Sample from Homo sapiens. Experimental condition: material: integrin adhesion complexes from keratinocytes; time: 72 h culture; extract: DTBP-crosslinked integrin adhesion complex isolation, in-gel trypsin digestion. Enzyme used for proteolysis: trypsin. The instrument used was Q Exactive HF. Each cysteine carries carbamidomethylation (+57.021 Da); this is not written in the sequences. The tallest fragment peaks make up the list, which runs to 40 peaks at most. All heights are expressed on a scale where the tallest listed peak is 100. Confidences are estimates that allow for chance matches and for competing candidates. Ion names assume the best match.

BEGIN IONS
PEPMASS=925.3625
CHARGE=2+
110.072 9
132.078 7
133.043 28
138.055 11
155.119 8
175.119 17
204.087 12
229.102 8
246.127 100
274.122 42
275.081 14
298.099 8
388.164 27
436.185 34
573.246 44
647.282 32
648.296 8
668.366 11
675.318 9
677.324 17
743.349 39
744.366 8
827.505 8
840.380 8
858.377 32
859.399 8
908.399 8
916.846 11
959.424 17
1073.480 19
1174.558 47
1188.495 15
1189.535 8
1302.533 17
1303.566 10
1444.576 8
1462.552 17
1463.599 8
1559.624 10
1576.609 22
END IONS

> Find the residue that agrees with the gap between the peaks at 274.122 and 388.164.
The match is asparagine (N): gap 114.042, residue mass 114.043.

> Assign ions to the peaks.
[(436.185, "y3+"), (573.246, "y4+"), (743.349, "y6+"), (858.377, "y7+"), (959.424, "y8+"), (1188.495, "y10+"), (1302.533, "y11+"), (1576.609, "y13+"), (274.122, "b2+"), (388.164, "b3+"), (133.043, "a1+"), (246.127, "a2+"), (916.846, "precursor-NH3++"), (275.081, "internal NC"), (110.072, "H immonium")]

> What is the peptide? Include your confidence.
CLNCNDNTDGIHCEK
Assignment confidence: 99%

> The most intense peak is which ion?
Ion: a2+. m/z: 246.127. Corresponds to the first 2 residues (CL), charge 1+, minus CO.

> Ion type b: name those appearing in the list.
b2 and b3.

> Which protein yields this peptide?
Laminin subunit gamma-2 (LAMC2, Q13753), residues 53 to 67.